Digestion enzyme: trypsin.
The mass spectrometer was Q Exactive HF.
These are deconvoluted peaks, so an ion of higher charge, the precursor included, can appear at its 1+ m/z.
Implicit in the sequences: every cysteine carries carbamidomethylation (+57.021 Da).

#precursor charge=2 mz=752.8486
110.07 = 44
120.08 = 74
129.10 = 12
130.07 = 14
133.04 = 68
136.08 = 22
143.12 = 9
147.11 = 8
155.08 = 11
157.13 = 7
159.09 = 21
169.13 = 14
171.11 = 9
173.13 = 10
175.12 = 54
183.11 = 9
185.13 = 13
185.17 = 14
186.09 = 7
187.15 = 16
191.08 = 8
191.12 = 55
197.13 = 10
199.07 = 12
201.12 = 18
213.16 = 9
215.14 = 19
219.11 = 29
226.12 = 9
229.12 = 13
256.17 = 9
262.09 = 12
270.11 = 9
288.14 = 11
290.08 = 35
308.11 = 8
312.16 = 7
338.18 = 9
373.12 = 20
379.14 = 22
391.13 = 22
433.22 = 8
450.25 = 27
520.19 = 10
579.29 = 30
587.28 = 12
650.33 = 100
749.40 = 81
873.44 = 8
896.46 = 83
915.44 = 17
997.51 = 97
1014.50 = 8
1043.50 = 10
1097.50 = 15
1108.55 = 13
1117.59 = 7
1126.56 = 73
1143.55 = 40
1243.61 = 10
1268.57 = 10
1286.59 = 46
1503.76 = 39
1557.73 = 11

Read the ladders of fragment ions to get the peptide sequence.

Precursor at m/z 752.8486 and 2+, hence neutral mass 1503.683 Da.

Stepping through the y ions from the C-terminus, beginning from water plus a proton (19.018):
y1 175.12: +156.10 = R
y3 450.25: +275.13 = possibly F + Q, or K + M(+15.99) (order not shown)
y4 579.29: +129.04 = E
y5 650.33: +71.04 = A
y6 749.40: +99.07 = V
y7 896.46: +147.06 = F
y8 997.51: +101.05 = T
y9 1126.56: +129.05 = E
y10 1286.59: +160.03 = C(+57.02)
Taking the last y ion from MH+ leaves 218.10 = possibly A + F (order not shown)

Here is the b series, read from the N-terminus and starting from a proton (1.007):
b2 219.11: +218.10 = possibly A + F (order not shown)
b3 379.14: +160.03 = C(+57.02)

Together the steps give (218.10 Da)CETFVAE(275.13 Da)R, with each open stretch written as its mass.

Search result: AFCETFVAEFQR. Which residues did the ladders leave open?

The gap of 218.10 is AF, calculated 218.106.
The gap of 275.13 is FQ, calculated 275.127.
Whole peptide: calculated 1503.682 Da, measured 1503.683.

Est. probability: 99%
Peaks accounted for: 120.08 = Imm-F | 133.04 = Imm-C(cam) | 143.12 = int. VA-CO | 171.11 = int. VA | 175.12 = y1 | 191.12 = a2 | 219.11 = b2 | 262.09 = int. CE-CO | 290.08 = int. CE | 308.11 = int. FC | 373.12 = int. CET-H2O | 379.14 = b3 | 391.13 = int. CET | 433.22 = y3-NH3 | 450.25 = y3 | 579.29 = y4 | 650.33 = y5 | 749.40 = y6 | 896.46 = y7 | 997.51 = y8 | 1108.55 = y9-H2O | 1126.56 = y9 | 1268.57 = y10-H2O | 1286.59 = y10